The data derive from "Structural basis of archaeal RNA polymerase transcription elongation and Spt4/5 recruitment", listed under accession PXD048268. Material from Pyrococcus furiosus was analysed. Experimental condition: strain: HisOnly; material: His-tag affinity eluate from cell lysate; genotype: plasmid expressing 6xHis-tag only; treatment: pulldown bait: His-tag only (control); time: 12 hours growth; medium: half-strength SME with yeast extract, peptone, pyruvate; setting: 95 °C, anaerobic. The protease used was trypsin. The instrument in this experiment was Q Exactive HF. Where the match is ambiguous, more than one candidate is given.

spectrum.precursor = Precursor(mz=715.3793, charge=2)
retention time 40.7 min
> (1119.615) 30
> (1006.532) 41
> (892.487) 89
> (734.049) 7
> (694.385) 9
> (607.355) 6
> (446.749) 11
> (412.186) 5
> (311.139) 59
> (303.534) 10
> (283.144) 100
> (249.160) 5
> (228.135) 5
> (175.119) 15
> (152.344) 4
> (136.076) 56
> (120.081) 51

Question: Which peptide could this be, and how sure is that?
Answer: FYINPTSYVVAR
Estimated probability: 0.99

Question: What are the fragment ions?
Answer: a2 at 283.144, y8 at 892.487, b2 at 311.139, immonium Y at 136.076, immonium F at 120.081, y9 at 1006.532, y10 at 1119.615, y1 at 175.119, y8++ at 446.749, y6 at 694.385, y5 at 607.355, internal-IN at 228.135

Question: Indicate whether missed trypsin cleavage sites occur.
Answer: Missed sites: 0.

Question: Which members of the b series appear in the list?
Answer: b2.